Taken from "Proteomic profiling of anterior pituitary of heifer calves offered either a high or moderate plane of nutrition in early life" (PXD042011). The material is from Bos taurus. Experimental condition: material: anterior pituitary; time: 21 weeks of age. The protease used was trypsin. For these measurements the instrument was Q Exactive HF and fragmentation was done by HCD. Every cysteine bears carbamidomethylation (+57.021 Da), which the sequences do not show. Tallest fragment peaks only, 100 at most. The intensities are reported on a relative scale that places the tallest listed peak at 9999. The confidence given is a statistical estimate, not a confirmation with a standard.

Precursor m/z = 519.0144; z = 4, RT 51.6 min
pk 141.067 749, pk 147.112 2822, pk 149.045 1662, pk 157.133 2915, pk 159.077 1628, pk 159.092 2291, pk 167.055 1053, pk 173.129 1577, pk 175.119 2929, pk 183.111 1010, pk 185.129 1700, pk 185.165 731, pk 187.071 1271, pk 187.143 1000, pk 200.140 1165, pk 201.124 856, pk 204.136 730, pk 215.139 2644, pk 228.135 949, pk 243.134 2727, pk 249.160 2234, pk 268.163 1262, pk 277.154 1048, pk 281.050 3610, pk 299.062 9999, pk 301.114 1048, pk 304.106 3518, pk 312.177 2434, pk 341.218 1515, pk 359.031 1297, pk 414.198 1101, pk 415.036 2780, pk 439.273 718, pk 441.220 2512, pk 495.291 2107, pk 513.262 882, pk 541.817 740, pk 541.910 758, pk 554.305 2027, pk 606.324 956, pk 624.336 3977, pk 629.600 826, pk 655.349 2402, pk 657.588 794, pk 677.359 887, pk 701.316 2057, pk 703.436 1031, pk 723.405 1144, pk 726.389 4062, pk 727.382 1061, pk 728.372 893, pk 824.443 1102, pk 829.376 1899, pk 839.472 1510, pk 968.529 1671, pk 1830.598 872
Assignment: ISRDDNQYLELATLEHR (secure)
Molecular formula: C88H141N27O31
Precursor error: -0.1 ppm
Species: Bos taurus
Observed mass: 2072.028 Da
Explained peaks:
173.129  a2
175.119  y1
183.111  b2-H2O
201.124  b2
312.177  y2
441.220  y3
554.305  y4
655.349  y5
701.316  b6
726.389  y6
829.376  b7
839.472  y7